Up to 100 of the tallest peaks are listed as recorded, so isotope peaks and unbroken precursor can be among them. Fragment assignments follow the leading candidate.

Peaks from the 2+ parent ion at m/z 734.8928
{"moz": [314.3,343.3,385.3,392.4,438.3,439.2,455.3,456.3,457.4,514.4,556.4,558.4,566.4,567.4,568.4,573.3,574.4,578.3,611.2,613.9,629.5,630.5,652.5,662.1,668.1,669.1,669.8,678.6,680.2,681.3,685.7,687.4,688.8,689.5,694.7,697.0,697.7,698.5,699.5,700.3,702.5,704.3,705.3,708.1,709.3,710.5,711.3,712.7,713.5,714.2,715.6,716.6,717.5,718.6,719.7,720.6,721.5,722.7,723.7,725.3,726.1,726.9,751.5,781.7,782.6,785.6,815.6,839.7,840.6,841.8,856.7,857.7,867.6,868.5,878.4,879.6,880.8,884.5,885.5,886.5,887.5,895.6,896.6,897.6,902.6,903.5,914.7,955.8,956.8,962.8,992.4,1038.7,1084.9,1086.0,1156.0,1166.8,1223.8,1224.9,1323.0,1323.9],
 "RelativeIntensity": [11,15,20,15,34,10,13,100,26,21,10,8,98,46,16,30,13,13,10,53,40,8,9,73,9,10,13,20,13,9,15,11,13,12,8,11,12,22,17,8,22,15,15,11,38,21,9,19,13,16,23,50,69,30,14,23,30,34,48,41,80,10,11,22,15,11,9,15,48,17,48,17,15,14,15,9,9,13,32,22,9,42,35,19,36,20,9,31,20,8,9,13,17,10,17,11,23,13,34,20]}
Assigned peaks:
629.5	y6
785.6	y7
856.7	y8
955.8	y9
1084.9	y10
1156.0	y11
613.9	y12²⁺
678.6	y13²⁺
314.3	b3
385.3	b4
514.4	b5
840.6	b8
1038.7	b10
1166.8	b11
1223.8	b12
1323.0	b13
662.1	b13²⁺
839.7	y8-NH3
726.1	precursor-H2O²⁺
630.5	y6 13C
841.8	b8 13C
857.7	y8 13C
956.8	y9 13C
1086.0	y10 13C
1224.9	b12 13C
1323.9	b13 13C
Sequence: [Acetyl]-AEAAEVARPTQGVK - 99%
Matched intensity: 31%; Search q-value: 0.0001; Source protein: 2-oxoacid-dependent dioxygenase (SELMODRAFT_453287, D8RVW1); Location: 2-15; Protein's organism: Selaginella moellendorffii; Neutral mass: 1467.771 Da

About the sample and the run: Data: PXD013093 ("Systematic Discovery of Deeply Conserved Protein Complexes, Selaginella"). The sample analysed here came from Selaginella moellendorffii. Experimental condition: run type: fraction series; material: green tissue; extract: native protein extract, size exclusion chromatography; fraction: SEC fraction 26. The protease used was trypsin. The measurements were made on Orbitrap Fusion Lumos. Expect fragment mass errors of up to 0.5 m/z.